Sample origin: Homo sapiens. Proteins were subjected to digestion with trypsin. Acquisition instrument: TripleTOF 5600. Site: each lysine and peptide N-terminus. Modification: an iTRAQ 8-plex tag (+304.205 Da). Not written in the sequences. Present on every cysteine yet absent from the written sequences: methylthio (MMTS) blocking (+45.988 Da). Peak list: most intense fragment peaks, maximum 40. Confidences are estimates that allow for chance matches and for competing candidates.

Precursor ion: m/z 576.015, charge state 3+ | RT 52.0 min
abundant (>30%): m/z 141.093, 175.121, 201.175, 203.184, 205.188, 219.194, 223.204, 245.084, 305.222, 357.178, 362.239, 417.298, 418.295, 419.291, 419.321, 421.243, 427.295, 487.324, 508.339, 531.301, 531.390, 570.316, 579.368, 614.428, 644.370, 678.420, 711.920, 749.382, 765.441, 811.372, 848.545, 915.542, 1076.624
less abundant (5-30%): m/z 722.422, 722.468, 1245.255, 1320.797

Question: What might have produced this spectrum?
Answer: ILM(ox)LGLDAAGK [confident]

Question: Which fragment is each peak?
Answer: {"508.34": "y2+", "579.37": "y3+", "765.44": "y5+", "418.30": "b1+", "531.39": "b2+", "678.42": "b3+", "1076.62": "b7+", "357.18": "int GLDA"}

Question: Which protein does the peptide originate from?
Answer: ADP-ribosylation factor 6 (ARF6, P62330), residues 16 to 26.